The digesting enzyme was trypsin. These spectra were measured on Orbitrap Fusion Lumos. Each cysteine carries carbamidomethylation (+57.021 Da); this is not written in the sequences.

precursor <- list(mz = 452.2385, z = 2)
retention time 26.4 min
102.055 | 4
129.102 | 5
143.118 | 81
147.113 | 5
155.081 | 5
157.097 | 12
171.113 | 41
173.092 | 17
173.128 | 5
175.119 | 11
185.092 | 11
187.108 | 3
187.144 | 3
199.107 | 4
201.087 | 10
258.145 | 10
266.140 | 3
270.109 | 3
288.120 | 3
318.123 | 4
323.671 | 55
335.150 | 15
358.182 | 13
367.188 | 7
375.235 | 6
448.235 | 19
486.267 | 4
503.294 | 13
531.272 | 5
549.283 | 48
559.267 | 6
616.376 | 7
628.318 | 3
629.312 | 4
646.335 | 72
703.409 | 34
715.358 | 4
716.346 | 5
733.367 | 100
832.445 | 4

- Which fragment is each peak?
  a(2) at 143.118 | int. SP-CO at 157.097 | b(2) at 171.113 | y(1) at 175.119 | int. SP at 185.092 | int. VS at 187.108 | int. PT at 199.107 | b(3) at 258.145 | y(4)-H2O(2+) at 266.140 | y(2)-NH3 at 318.123 | y(5)(2+) at 323.671 | y(2) at 335.150 | y(6)-H2O(2+) at 358.182 | y(6)(2+) at 367.188 | y(3) at 448.235 | y(4)-H2O at 531.272 | y(4) at 549.283 | y(5)-H2O at 628.318 | y(5)-NH3 at 629.312 | y(5) at 646.335 | y(6)-H2O at 715.358 | y(6)-NH3 at 716.346 | y(6) at 733.367

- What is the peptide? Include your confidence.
  AVSPTICR (firm, 99%)

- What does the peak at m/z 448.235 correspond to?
  The ion at m/z 448.235 is y(3), corresponding to the last 3 residues (ICR), charge 1+.

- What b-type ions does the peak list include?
  b2 and b3.

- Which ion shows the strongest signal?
  The peak at m/z 733.367 is the ion y(6), which here means the last 6 residues (SPTICR), charge 1+.

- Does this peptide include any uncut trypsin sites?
  Count: 0.